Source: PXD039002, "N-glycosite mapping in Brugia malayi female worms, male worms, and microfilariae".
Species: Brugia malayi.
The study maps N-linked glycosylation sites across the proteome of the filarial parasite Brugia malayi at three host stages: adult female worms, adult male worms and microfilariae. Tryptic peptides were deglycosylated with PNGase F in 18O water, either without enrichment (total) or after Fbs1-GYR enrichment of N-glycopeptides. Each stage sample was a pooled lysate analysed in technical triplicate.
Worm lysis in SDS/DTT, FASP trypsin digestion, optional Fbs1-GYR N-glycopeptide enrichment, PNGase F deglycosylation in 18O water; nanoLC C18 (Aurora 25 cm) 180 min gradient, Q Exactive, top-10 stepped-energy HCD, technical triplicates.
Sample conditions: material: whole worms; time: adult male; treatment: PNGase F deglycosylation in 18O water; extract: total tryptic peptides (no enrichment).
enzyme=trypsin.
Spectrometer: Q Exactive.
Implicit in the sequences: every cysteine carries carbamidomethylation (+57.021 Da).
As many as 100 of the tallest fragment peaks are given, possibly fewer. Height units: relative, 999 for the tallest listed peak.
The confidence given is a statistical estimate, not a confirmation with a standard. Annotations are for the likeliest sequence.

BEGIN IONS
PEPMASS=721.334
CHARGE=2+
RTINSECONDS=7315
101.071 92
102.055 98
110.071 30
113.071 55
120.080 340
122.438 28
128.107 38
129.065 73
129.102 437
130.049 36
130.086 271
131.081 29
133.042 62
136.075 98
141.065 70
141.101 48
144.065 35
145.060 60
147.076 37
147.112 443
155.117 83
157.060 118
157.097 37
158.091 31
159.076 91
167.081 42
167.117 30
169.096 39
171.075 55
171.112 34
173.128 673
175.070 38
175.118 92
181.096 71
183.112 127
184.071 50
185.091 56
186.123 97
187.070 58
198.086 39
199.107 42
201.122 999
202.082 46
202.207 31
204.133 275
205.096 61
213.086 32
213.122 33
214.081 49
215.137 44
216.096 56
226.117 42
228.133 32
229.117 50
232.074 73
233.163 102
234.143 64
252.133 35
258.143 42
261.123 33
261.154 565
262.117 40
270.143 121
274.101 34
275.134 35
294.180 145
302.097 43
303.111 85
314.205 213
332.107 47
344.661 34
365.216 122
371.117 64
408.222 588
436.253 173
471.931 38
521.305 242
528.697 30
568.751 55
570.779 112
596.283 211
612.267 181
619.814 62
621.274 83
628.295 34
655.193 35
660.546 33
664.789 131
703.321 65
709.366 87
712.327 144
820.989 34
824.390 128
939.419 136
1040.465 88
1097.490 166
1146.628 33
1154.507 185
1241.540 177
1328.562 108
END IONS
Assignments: 147.112 (y1 +K) | 294.180 (y2 +F) | 365.216 (y3 +A) | 436.253 (y4 +A) | 596.283 (y5 +C) | 709.366 (y6 +I) | 824.390 (y7 +D) | 939.419 (y8 +D) | 1040.465 (y9 +T) | 1097.490 (y10 +G) | 1154.507 (y11 +G) | 1241.540 (y12 +S) | 621.274 (y12++) | 1328.562 (y13 +S) | 664.789 (y13++) | 201.122 (b2 +LS) | 129.102 (y1-H2O) | 130.086 (y1-NH3) | 568.751 (y11-H2O++) | 612.267 (y12-H2O++) | 183.112 (b2-H2O) | 270.143 (b3-H2O) | 173.128 (a2) | 712.327 (precursor-H2O++) | 131.081 (int GT-CO) | 141.065 (int GT-H2O) | 145.060 (int SG) | 147.076 (int SS-CO) | 157.060 (int SS-H2O) | 159.076 (int GT) | 175.070 (int SS) | 184.071 (int SGG-H2O) | 198.086 (int GGT-H2O) | 202.082 (int SGG) | 216.096 (int GGT) | 229.117 (int DI) | 232.074 (int CA) | 274.101 (int GTD) | 303.111 (int CAA) | 332.107 (int TDD) | 120.080 (F immonium) | 133.042 (C(cam) immonium)
Best hit: LSSGGTDDICAAFK
P(correct): 99%
Monoisotopic mass: 1440.6555 Da; Matched intensity: 59%; Backbone bonds with an ion: 13 of 13; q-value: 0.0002; Protein match: Bm8873, isoform c (Bm8873, A0A4E9FG11); Location: 904-917; Species: Brugia malayi; Observed mass: 1440.653 Da; Order not fixed by the main ion series: none